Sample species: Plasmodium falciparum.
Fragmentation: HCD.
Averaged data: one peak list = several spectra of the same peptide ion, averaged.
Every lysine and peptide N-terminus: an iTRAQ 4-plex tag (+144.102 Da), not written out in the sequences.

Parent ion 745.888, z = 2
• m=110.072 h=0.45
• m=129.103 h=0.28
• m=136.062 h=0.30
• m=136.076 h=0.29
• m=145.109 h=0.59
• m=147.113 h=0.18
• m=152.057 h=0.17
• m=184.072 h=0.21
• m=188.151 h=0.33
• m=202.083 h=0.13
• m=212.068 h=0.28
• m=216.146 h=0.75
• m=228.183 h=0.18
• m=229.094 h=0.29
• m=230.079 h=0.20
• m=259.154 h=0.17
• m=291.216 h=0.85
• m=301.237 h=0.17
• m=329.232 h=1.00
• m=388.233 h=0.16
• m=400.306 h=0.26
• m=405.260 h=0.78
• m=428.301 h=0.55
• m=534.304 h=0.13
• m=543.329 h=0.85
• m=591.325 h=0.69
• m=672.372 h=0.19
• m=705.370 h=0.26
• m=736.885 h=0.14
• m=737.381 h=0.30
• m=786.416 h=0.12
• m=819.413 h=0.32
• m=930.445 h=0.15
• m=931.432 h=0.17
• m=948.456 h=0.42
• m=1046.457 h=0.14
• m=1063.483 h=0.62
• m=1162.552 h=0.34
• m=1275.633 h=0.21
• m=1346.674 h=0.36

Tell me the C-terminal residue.
Lysine [K].

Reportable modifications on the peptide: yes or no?
No, nothing to report.

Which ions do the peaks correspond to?
y1 at 291.22 | y2 at 405.26 | y3 at 534.30 | y4 at 591.33 | y5 at 705.37 | y6 at 819.41 | y7 at 948.46 | y8 at 1063.48 | y9 at 1162.55 | y10 at 1275.63 | b1 at 216.15 | b2 at 329.23 | b3 at 428.30 | b4 at 543.33 | b5 at 672.37 | b6 at 786.42 | y2-NH3 at 388.23 | y7-H2O at 930.45 | y7-NH3 at 931.43 | y8-NH3 at 1046.46 | a1 at 188.15 | a2 at 301.24 | a3 at 400.31 | precursor-H2O++ at 736.89 | precursor-NH3++ at 737.38 | int NN at 229.09 | cleaved tag at 145.11

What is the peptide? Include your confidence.
ALVDENNGENK
How sure: secure, 99%
Other candidates: none close

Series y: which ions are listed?
y1, y2, y3, y4, y5, y6, y7, y8, y9 and y10.

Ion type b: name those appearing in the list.
b1, b2, b3, b4, b5 and b6.

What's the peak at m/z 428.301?
m/z 428.301 is b3: the first 3 residues (ALV), charge 1+.